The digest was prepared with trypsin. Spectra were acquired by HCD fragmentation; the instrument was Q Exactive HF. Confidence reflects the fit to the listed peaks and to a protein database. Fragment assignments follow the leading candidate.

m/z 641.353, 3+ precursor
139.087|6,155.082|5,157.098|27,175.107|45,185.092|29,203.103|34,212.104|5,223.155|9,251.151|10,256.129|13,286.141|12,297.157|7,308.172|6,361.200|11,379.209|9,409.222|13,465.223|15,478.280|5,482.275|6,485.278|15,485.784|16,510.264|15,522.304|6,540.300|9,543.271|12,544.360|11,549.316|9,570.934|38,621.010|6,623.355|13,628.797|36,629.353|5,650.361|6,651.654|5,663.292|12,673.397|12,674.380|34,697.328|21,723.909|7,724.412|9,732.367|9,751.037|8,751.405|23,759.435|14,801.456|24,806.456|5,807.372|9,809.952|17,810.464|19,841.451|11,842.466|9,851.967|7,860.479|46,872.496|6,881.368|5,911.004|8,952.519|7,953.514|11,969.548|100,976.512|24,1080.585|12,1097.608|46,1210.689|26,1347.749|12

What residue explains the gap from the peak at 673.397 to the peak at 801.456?
gap=128.059; residue=glutamine (Q); residue mass=128.059

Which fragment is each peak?
544.360: y_4 | 673.397: y_5 +E | 801.456: y_6 +Q | 872.496: y_7 +A | 969.548: y_8 +P | 485.278: y_8++ | 1097.608: y_9 +Q | 1210.689: y_10 +I | 1347.749: y_11 +H | 674.380: y_11++ | 723.909: y_12++ +V | 759.435: y_13++ +A | 809.952: y_14++ +T | 860.479: y_15++ +T | 911.004: y_16++ +T | 203.103: b_2 +TT | 953.514: b_9 | 952.519: y_8-NH3 | 1080.585: y_9-NH3 | 540.300: y_9-H2O++ | 851.967: y_15-NH3++ | 185.092: b_2-H2O | 286.141: b_3-H2O | 175.107: a_2 | 223.155: int HI-CO | 251.151: int HI | 297.157: int QPA | 308.172: int AVH | 379.209: int HIQ | 409.222: int TAVH | 478.280: int VHIQ | 485.784: y_8++ isotope | 724.412: y_12++ isotope

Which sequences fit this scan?
TTTTAVHIQPAQEQIRK
Reliability: 99%

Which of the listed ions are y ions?
y4, y5, y6, y7, y8, y9, y10, y11, y12, y13, y14, y15 and y16.

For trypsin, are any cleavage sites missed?
1 missed: after R16.

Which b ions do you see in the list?
b2 and b9.